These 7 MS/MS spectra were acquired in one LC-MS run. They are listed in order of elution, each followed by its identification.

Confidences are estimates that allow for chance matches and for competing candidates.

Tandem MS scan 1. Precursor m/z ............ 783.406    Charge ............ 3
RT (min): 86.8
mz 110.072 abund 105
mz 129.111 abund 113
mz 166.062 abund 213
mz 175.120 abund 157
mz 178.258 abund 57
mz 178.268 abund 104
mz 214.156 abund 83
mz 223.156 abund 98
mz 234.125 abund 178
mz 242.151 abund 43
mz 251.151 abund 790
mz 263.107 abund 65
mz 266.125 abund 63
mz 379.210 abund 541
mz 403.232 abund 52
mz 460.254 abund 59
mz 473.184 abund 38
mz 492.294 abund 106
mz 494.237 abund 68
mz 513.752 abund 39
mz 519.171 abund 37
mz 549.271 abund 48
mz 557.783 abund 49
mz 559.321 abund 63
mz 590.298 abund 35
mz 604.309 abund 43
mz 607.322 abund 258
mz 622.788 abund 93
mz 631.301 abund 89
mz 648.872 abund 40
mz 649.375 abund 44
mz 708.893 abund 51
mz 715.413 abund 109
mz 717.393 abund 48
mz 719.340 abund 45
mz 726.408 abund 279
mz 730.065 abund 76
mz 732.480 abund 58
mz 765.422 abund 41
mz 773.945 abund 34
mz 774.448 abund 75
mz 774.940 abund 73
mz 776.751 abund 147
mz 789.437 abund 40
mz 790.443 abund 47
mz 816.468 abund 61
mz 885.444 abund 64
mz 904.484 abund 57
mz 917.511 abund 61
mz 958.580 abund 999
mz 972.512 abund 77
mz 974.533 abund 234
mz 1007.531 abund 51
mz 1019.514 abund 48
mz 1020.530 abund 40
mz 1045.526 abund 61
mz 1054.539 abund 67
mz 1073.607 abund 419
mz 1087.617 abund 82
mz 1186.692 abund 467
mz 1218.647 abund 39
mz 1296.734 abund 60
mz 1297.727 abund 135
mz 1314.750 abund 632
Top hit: QIWAHAGHAAAM(ox)IGTTGVVSPTR (confidence 90%)
Modified residues: oxidation on M12
From protein: UDP-N-acetylmuramoyl-L-alanyl-D-glutamate--2,6-diaminopimelate ligase (murE, Q2K6B6)
Species: Rhizobium etli
Explained peaks: 974.53 (y10); 175.12 (y1); 715.41 (y7); 110.07 (H immonium); 622.79 (b12-NH3²⁺); 631.30 (b12²⁺); 214.16 (a2); 1087.62 (y11); 559.32 (y5); 816.47 (y8); 917.51 (y9); 1045.53 (y21-NH3²⁺); 460.25 (y4); 557.78 (b11²⁺); 549.27 (b11-NH3²⁺); 242.15 (b2); 513.75 (b10-NH3²⁺)

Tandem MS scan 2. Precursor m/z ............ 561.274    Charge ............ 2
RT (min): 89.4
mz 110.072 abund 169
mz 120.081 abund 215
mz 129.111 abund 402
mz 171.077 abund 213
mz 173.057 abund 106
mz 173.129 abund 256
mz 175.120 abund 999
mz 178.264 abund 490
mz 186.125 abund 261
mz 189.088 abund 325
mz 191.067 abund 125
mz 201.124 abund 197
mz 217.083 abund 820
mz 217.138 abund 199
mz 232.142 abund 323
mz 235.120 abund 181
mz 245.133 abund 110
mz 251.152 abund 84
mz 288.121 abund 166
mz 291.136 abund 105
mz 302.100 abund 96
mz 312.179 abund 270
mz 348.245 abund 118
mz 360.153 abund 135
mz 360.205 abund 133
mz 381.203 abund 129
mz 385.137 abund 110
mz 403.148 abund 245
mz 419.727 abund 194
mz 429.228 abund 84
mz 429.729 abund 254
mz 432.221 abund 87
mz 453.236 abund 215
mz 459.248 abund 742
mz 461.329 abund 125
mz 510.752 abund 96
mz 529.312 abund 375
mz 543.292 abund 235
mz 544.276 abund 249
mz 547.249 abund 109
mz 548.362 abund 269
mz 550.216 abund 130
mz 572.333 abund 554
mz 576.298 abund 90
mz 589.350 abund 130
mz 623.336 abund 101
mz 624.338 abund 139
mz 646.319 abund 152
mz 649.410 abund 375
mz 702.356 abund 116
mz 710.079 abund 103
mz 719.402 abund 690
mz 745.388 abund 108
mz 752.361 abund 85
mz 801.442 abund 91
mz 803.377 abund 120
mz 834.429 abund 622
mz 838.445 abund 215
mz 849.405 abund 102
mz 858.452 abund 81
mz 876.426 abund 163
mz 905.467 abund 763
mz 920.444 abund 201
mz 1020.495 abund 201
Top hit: TDADFIFHR (confidence 99%)
Modified residues: none
From protein: Transcriptional regulator protein, GntR family (RHE_PB00038, Q2K1W4)
Species: Rhizobium etli
Explained peaks: 175.12 (y1); 217.08 (b2); 905.47 (y7); 459.25 (y3); 719.40 (y5); 834.43 (y6); 572.33 (y4); 189.09 (a2); 312.18 (y2); 403.15 (b4); 453.24 (y7²⁺); 120.08 (F immonium); 1020.50 (y8); 110.07 (H immonium); 288.12 (b3); 360.21 (y5²⁺); 550.22 (b5); 385.14 (b4-H2O); 510.75 (y8²⁺); 302.10 (int(DAD))

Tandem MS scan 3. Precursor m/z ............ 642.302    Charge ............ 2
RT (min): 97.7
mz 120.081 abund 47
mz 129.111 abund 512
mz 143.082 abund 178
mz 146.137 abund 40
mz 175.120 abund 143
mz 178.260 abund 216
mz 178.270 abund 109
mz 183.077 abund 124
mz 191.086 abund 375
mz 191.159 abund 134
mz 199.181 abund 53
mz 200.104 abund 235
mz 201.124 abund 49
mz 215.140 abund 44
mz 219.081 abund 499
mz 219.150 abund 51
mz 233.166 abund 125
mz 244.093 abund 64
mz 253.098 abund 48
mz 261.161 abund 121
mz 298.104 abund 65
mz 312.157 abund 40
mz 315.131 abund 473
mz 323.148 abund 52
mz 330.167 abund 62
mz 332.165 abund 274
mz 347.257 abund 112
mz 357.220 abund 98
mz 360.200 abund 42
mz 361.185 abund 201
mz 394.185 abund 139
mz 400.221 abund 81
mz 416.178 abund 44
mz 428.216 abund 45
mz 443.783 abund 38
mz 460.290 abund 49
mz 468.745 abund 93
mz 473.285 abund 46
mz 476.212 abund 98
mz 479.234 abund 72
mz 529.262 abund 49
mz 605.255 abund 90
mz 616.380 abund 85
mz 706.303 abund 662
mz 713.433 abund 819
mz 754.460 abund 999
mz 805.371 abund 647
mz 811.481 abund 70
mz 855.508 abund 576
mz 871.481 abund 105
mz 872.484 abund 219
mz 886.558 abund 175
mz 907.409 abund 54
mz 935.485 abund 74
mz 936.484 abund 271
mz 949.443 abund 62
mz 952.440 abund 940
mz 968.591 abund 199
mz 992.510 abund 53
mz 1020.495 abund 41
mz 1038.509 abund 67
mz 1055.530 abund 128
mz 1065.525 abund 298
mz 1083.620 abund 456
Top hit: SMIFVTEDGER (confidence 99%)
Modified residues: none
From protein: Probable sugar kinase protein (RHE_CH00135, Q2KDX6)
Species: Rhizobium etli
Explained peaks: 952.44 (y8); 706.30 (y6); 805.37 (y7); 219.08 (b2); 191.09 (a2); 1065.53 (y9); 332.17 (b3); 361.19 (y3); 175.12 (y1); 394.19 (y7-H2O²⁺); 476.21 (y4); 605.26 (y5); 479.23 (b4); 330.17 (int(VTE)); 120.08 (F immonium); 312.16 (int(VTE-H2O))

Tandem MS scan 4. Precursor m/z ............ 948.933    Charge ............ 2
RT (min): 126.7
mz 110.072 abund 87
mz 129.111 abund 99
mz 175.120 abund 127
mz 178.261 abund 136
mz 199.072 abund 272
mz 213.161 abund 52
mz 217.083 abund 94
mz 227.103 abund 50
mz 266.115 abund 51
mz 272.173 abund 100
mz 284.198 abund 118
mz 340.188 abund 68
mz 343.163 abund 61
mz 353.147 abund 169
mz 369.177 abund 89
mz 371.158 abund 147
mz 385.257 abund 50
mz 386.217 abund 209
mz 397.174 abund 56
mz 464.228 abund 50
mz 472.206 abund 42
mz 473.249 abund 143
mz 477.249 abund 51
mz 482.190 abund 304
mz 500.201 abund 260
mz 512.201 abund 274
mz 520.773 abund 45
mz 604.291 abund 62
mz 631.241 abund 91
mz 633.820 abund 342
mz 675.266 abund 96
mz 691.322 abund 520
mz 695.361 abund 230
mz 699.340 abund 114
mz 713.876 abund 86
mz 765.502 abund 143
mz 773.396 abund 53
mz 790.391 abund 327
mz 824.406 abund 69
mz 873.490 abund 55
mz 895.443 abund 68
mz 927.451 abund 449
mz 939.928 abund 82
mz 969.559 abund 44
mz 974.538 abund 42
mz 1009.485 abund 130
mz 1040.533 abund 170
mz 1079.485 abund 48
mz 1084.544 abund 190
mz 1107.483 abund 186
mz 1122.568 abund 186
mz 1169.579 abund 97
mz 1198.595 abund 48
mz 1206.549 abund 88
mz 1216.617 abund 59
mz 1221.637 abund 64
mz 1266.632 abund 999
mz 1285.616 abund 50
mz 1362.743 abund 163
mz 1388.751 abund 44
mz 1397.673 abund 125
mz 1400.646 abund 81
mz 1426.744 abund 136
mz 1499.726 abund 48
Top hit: (pyro)-QTASEMPELHVSMSPGGR (confidence 99%)
Modified residues: cyclisation to pyroglutamate on the N-terminus
From protein: Plasmid partitioning protein RepAd (RHE_PD00352, O33977)
Species: Rhizobium etli
Explained peaks: 1266.63 (y12); 691.32 (y7); 927.45 (y9); 633.82 (y12²⁺); 790.39 (y8); 482.19 (b5-H2O); 199.07 (int(SE-H2O)); 500.20 (b5); 386.22 (y4); 1107.48 (b10); 1040.53 (y10); 353.15 (b4-H2O); 371.16 (b4); 473.25 (y5); 175.12 (y1); 1397.67 (y13); 699.34 (y13²⁺); 1169.58 (y11); 217.08 (int(SE)); 631.24 (b6); 1206.55 (b11); 110.07 (H immonium); 939.93 (precursor-H2O²⁺); 340.19 (int(PEL)); 604.29 (y6); 343.16 (a4); 477.25 (int(PELH)); 266.12 (b3-H2O); 464.23 (y9²⁺); 227.10 (int(PE)); 1079.49 (a10); 520.77 (y10²⁺); 472.21 (a5)
Probable second peptide in the scan: IVALVDSNPDVAQDIGNR (2+), giving 213.16 (b2); 284.20 (b3); 773.40 (y7); 1084.54 (y10); 1285.62 (y12); 1400.65 (y13)

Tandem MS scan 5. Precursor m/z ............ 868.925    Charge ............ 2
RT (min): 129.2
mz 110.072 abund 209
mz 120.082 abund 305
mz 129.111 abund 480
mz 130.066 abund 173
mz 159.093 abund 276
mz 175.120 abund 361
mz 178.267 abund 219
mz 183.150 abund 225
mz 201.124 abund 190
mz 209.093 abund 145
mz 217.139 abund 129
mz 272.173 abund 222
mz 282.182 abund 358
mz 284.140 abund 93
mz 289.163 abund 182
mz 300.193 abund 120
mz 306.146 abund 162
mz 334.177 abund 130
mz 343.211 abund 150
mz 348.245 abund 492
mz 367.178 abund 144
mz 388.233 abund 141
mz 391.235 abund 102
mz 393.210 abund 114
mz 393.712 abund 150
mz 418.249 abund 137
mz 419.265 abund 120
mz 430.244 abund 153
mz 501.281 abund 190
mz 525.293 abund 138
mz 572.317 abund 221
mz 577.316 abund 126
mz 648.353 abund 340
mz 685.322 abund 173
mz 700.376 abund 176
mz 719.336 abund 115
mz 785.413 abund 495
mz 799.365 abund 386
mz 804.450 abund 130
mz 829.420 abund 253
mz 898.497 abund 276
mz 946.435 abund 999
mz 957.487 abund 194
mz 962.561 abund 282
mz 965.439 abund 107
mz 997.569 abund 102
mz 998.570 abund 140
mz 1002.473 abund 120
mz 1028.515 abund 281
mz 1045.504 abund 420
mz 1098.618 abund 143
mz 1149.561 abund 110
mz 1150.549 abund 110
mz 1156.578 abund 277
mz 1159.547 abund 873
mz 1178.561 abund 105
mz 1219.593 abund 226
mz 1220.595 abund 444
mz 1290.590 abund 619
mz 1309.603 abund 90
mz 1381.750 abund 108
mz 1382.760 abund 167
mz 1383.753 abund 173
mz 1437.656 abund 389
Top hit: ISVFMNVFNC(cam)HVNR (confidence 99%)
Modified residues: carbamidomethylation on C10
From protein: Phosphatidylserine decarboxylase proenzyme (psd, Q2KAC2)
Species: Rhizobium etli
Explained peaks: 946.44 (y7); 1159.55 (y9); 1290.59 (y10); 1045.50 (y8); 1437.66 (y11); 799.37 (y6); 175.12 (y1); 282.18 (b3-H2O); 120.08 (F immonium); 110.07 (H immonium); 201.12 (b2); 289.16 (y2); 685.32 (y5); 388.23 (y3); 525.29 (y4); 334.18 (int(SVF)); 300.19 (b3); 719.34 (y11²⁺)

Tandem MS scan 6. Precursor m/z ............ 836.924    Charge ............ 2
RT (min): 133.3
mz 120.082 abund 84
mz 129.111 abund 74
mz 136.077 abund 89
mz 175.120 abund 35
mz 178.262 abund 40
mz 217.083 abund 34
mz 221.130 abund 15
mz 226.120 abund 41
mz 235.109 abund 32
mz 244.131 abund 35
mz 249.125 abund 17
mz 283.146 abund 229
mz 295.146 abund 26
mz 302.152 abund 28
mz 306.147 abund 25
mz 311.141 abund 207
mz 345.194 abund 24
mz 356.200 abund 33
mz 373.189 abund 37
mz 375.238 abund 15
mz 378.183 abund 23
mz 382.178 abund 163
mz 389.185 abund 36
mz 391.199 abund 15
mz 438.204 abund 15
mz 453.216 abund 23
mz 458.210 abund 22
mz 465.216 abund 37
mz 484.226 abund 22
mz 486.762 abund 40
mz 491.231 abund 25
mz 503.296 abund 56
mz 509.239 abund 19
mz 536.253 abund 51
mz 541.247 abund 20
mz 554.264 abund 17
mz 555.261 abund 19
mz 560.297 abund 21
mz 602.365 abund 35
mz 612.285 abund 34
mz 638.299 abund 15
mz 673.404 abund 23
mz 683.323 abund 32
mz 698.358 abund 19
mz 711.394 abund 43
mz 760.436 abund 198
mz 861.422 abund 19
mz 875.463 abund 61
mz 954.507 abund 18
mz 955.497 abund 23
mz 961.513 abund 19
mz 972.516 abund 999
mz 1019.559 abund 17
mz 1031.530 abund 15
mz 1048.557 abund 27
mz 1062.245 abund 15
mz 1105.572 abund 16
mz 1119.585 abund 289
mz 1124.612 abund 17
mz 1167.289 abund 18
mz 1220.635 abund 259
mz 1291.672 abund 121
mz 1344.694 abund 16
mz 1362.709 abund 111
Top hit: FYAATFPDSAVGAVTR (confidence 99%)
Modified residues: none
From protein: Hypothetical conserved protein (RHE_CH02591, Q2K723)
Species: Rhizobium etli
Explained peaks: 972.52 (y10); 1119.59 (y11); 1220.64 (y12); 283.15 (a2); 311.14 (b2); 760.44 (y8); 382.18 (b3); 1291.67 (y13); 1362.71 (y14); 136.08 (Y immonium); 120.08 (F immonium); 875.46 (y9); 503.30 (y5); 536.25 (b5-H2O); 226.12 (int(AAT-H2O)); 486.76 (y10²⁺); 244.13 (int(AAT)); 175.12 (y1); 602.37 (y6); 683.32 (b6-H2O); 235.11 (int(YA)); 306.15 (int(YAA)); 453.22 (b4); 955.50 (y10-NH3); 673.40 (y7); 560.30 (y11²⁺); 954.51 (y10-H2O); 554.26 (b5); 249.13 (int(TF)); 1344.69 (y14-H2O); 221.13 (int(TF-CO)); 391.20 (int(AATF)); 375.24 (y3)

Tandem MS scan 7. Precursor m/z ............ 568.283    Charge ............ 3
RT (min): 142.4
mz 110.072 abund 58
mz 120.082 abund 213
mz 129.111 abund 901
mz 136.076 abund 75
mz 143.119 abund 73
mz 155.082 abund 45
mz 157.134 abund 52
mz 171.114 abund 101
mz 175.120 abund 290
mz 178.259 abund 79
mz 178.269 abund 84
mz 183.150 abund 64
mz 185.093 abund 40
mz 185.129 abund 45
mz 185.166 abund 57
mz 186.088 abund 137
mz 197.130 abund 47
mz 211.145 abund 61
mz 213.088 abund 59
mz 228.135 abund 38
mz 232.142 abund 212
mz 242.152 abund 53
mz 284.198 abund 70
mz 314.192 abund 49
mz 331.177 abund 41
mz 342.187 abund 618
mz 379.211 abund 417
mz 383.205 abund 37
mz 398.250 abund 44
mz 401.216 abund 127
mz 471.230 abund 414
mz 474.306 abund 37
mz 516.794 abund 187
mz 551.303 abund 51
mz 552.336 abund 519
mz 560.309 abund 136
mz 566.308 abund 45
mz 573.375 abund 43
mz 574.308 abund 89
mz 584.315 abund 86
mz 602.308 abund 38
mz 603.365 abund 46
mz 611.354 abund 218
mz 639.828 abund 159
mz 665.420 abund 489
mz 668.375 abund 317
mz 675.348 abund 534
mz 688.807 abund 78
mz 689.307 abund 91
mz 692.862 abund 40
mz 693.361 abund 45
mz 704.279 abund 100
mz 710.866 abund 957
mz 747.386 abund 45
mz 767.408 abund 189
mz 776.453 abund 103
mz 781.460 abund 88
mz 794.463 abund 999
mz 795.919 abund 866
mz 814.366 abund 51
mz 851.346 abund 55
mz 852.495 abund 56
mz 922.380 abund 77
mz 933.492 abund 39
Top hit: LC(cam)PDM(ox)AFAIGPLPER (confidence 90%)
Modified residues: carbamidomethylation on C2 and oxidation on M5
From protein: Exopolysaccharide polymerization protein (pssK, Q2K5A5)
Species: Rhizobium etli
Explained peaks: 668.38 (y6); 175.12 (y1); 611.35 (y5); 120.08 (F immonium); 401.22 (y3); 704.28 (b6); 781.46 (y7); 922.38 (b8); 852.50 (y8); 851.35 (b7); 383.21 (y3-H2O)

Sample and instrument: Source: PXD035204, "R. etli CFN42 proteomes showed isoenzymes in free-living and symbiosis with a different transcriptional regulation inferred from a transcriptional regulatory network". Sample origin: Rhizobium etli CFN 42. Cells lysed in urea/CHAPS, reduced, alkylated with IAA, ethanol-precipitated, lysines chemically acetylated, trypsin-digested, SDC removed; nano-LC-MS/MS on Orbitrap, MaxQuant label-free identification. The sample: strain: CFN42; material: bacteroids from root nodules; setting: symbiosis with Phaseolus vulgaris; time: 18 days post-inoculation. Digestion protease: trypsin. Instrument: LTQ, HCD.